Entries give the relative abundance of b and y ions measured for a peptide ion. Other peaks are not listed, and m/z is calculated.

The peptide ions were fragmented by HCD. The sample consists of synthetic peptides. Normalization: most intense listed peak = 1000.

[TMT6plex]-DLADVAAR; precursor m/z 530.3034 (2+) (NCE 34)
175.119, int 370 y_1
246.156, int 20 y_2
317.193, int 30 y_3
345.197, int 180 b_1
416.262, int 800 y_4
458.281, int 80 b_2
529.318, int 100 b_3
531.289, int 40 y_5
602.326, int 60 y_6
644.345, int 1000 b_4
715.410, int 240 y_7
743.414, int 270 b_5
814.451, int 300 b_6
885.488, int 150 b_7

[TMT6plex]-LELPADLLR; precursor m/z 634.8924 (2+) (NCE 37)
175.119, int 610 y_1
288.203, int 40 y_2
343.254, int 230 b_1
401.287, int 950 y_3
472.297, int 600 b_2
516.314, int 40 y_4
585.381, int 620 b_3
587.351, int 20 y_5
682.434, int 30 b_4
684.404, int 310 y_6
753.471, int 80 b_5
797.488, int 280 y_7
868.498, int 1000 b_6
926.531, int 260 y_8
981.582, int 260 b_7
1094.666, int 130 b_8

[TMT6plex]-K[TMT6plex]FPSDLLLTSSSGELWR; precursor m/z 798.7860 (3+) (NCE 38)
175.119, int 90 y_1
294.218, int 30 b_1^2
361.198, int 20 y_2
367.752, int 60 b_2^2
459.794, int 30 b_4^2
474.282, int 50 y_3
517.308, int 1000 b_5^2
573.850, int 390 b_6^2
587.428, int 40 b_1
630.392, int 390 b_7^2
660.346, int 30 y_5
686.934, int 130 b_8^2
734.497, int 30 b_2
737.458, int 40 b_9^2
747.378, int 50 y_6
780.974, int 10 b_10^2
834.410, int 80 y_7
896.516, int 10 b_13^2
921.442, int 150 y_8
961.038, int 30 b_14^2
1022.490, int 260 y_9
1033.608, int 70 b_5
1110.620, int 20 b_16^2
1135.574, int 170 y_10
1146.692, int 30 b_6
1248.658, int 70 y_11
1259.776, int 20 b_7
1361.742, int 80 y_12
1476.769, int 10 y_13
1660.854, int 30 y_15

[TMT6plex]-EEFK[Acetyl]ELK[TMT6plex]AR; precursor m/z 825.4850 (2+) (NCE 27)
175.119, int 880 y_1
246.156, int 180 y_2
359.213, int 710 b_1
488.255, int 870 b_2
581.861, int 580 y_7^2
603.414, int 290 y_3
635.324, int 320 b_3
646.382, int 1000 y_8^2
702.911, int 450 b_7^2
716.498, int 970 y_4
738.429, int 500 b_8^2
845.541, int 360 y_5
934.472, int 820 b_5
1162.715, int 340 y_7
1291.757, int 400 y_8
1404.814, int 260 b_7
1475.851, int 390 b_8

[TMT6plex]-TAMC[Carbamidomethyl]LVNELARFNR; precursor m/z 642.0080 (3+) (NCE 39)
175.119, int 760 y_1
289.162, int 80 y_2
296.669, int 30 y_4^2
331.218, int 230 b_1
332.188, int 40 y_5^2
388.730, int 450 y_6^2
402.255, int 410 b_2
436.230, int 230 y_3
453.251, int 180 y_7^2
510.273, int 90 y_8^2
533.295, int 730 b_3
559.807, int 70 y_9^2
616.349, int 110 y_10^2
663.369, int 50 y_5
693.326, int 1000 b_4
696.364, int 130 y_11^2
744.897, int 140 b_11^2
761.885, int 150 y_12^2
776.453, int 60 y_6
797.403, int 270 y_13^2
806.410, int 730 b_5
818.431, int 60 b_12^2
875.453, int 420 b_13^2
905.495, int 250 y_7
1019.538, int 140 y_8
1148.564, int 70 b_8

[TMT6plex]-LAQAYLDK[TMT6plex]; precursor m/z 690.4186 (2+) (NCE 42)
343.254, int 820 b_1
376.276, int 1000 y_1
384.229, int 10 y_4^2
414.291, int 510 b_2
491.303, int 210 y_2
542.350, int 460 b_3
604.387, int 160 y_3
613.387, int 310 b_4
767.450, int 140 y_4
776.450, int 180 b_5
838.487, int 110 y_5
889.534, int 60 b_6
966.546, int 30 y_6
1004.561, int 70 b_7
1037.583, int 60 y_7

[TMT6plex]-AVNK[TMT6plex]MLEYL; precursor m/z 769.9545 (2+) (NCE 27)
295.165, int 30 y_2
301.207, int 80 b_1
400.276, int 90 b_2
436.292, int 60 b_4^2
501.812, int 140 b_5^2
514.319, int 20 b_3
558.354, int 260 b_6^2
622.875, int 1000 b_7^2
704.407, int 790 b_8^2
1025.590, int 20 y_6
1115.701, int 20 b_6
1139.633, int 50 y_7
1238.702, int 40 y_8
1244.744, int 10 b_7

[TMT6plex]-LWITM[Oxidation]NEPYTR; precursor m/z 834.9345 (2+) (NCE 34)
175.119, int 390 y_1
276.167, int 50 y_2
343.254, int 1000 b_1
439.230, int 20 y_3
529.334, int 490 b_2
536.283, int 800 y_4
642.418, int 350 b_3
665.325, int 40 y_5
743.465, int 160 b_4
779.368, int 80 y_6
890.501, int 20 b_5
1004.544, int 30 b_6
1027.451, int 40 y_8
1133.586, int 60 b_7
1140.535, int 30 y_9
1326.615, int 40 y_10

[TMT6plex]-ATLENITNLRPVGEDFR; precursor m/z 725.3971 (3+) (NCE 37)
175.119, int 130 y_1
301.207, int 70 b_1
322.187, int 1000 y_2
402.255, int 60 b_2
437.214, int 30 y_3
515.339, int 70 b_3
623.278, int 30 y_5
644.382, int 110 b_4
678.396, int 60 b_10^2
722.347, int 10 y_6
758.425, int 170 b_5
765.905, int 20 y_13^2
819.400, int 140 y_7
869.488, int 40 b_14^2
871.509, int 40 b_6
886.968, int 10 y_15^2
927.002, int 410 b_15^2
937.492, int 30 y_16^2
972.556, int 20 b_7
1000.536, int 20 b_16^2
1086.599, int 20 b_8
1199.683, int 10 b_9

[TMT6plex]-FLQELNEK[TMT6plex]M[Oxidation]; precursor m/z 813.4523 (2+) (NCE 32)
166.053, int 20 y_1
377.239, int 960 b_1
490.323, int 690 b_2
523.311, int 200 y_2
618.381, int 470 b_3
652.354, int 70 y_3
730.929, int 1000 b_8^2
747.424, int 660 b_4
766.397, int 160 y_4
860.508, int 300 b_5
879.481, int 130 y_5
974.551, int 180 b_6
1008.523, int 90 y_6
1103.593, int 270 b_7
1136.582, int 90 y_7
1249.666, int 120 y_8

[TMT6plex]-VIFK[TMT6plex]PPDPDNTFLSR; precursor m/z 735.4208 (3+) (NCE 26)
175.119, int 20 y_1
329.239, int 40 b_1
442.323, int 20 b_2
473.828, int 130 b_4^2
628.394, int 1000 b_7^2
629.807, int 20 y_11^2
734.434, int 60 b_9^2
737.394, int 50 y_6
881.970, int 10 y_13^2
915.514, int 10 b_12^2
938.512, int 30 y_14^2
949.474, int 300 y_8
1015.572, int 10 b_14^2
1258.606, int 20 y_11

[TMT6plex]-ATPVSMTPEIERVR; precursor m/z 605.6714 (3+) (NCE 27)
175.119, int 640 y_1
215.648, int 640 y_3^2
274.187, int 80 y_2
280.169, int 70 y_4^2
301.207, int 190 b_1
336.711, int 430 y_5^2
402.255, int 340 b_2
449.759, int 1000 y_7^2
500.283, int 230 y_8^2
559.331, int 70 y_4
565.803, int 140 y_9^2
598.376, int 390 b_4
609.319, int 140 y_10^2
672.415, int 90 y_5
685.408, int 710 b_5
707.380, int 390 y_12^2
757.903, int 190 y_13^2
771.413, int 270 b_12^2
801.458, int 110 y_6
816.449, int 410 b_6
820.948, int 510 b_13^2
898.510, int 480 y_7
917.496, int 310 b_7
1385.718, int 100 b_11